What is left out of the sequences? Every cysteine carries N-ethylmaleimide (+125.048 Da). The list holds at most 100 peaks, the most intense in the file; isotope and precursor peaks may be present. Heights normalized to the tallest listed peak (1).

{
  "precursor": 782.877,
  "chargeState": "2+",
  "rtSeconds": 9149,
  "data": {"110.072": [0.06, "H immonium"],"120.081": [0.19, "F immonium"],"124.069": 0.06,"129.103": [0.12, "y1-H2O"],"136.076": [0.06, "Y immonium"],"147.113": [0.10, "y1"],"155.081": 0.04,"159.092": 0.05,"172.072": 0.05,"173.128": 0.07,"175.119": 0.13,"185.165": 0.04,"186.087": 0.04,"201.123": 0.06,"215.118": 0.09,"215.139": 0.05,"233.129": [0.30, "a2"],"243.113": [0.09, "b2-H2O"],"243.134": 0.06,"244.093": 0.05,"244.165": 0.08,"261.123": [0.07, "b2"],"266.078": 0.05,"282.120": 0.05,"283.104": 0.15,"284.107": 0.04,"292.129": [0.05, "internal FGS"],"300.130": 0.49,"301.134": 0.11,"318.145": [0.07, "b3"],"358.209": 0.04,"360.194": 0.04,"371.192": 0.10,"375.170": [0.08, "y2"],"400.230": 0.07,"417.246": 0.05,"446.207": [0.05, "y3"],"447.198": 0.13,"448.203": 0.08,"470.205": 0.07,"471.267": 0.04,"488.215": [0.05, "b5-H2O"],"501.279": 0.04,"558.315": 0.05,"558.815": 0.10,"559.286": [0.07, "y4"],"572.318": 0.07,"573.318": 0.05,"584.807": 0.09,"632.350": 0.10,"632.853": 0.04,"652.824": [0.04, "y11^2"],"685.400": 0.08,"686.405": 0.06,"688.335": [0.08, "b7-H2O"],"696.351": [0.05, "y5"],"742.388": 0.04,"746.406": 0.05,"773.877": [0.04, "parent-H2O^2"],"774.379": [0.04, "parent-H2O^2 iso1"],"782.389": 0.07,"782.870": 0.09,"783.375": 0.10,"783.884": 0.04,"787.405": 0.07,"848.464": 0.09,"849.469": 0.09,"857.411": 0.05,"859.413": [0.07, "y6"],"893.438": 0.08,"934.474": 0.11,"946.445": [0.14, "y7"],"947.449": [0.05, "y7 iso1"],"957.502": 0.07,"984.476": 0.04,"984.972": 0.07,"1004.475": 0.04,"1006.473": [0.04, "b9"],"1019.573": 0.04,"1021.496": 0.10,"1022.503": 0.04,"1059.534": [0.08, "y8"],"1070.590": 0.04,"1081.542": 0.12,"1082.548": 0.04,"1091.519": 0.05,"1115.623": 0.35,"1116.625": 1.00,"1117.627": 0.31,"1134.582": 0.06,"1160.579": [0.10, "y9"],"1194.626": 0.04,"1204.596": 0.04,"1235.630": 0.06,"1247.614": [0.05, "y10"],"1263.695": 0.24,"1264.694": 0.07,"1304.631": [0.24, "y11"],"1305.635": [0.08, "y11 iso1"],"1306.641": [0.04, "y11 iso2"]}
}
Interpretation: [+42.0106]-AFGSTLSYHIACK, 0.75 or something else, 0.25

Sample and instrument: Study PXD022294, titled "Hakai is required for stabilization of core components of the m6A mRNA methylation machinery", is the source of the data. Organism(s): Drosophila melanogaster. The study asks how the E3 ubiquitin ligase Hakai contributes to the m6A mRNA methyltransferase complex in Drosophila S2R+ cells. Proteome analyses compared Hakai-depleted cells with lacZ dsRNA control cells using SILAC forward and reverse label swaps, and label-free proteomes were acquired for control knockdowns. Experimental condition: strain: S2R+; material: cells; genotype: control knockdown (lacZ dsRNA). Digestion protease: trypsin. Instrument and fragmentation method: Q Exactive Plus, HCD.